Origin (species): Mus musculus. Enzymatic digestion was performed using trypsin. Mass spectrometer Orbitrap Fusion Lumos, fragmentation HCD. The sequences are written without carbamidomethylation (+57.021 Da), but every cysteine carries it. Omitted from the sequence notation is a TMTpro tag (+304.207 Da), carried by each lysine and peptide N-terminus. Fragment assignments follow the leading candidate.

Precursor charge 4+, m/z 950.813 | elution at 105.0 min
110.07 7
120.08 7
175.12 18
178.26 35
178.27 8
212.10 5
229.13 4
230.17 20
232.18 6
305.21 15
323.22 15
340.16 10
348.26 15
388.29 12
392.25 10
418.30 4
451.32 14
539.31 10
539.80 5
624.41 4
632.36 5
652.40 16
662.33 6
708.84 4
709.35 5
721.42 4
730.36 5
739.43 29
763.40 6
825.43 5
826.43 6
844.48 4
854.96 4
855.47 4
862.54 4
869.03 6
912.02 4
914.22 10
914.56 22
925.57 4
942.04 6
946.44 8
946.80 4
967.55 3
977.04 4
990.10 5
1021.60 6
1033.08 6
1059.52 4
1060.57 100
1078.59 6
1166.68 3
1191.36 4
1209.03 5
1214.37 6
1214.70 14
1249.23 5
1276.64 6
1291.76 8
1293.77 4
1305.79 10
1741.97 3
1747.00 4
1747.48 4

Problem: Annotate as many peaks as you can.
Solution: 120.08 = imm(F), 175.12 = y1, 212.10 = int(PN), 305.21 = intact tag, 340.16 = int(PNQ), 392.25 = b1, 539.31 = b2, 624.41 = a3, 632.36 = y6, 652.40 = b3, 721.42 = b4-H2O, 739.43 = b4, 763.40 = y7, 869.03 = b10^2, 914.22 = b16^3, 914.56 = b16^3 M+1, 925.57 = b11^2, 990.10 = b12^2, 1060.57 = y10, 1078.59 = b7, 1276.64 = y12

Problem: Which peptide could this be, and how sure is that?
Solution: SFLSPNQILKLEIKTDPSIMGGMIVR
Reliability: high

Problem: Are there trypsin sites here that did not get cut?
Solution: 2 found, after K10 and K14.

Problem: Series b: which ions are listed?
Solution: b1, b2, b3, b4, b7, b10, b11, b12 and b16.

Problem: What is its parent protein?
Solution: ATP synthase peripheral stalk subunit OSCP, mitochondrial (Atp5po, Q9DB20), residues 163 to 188.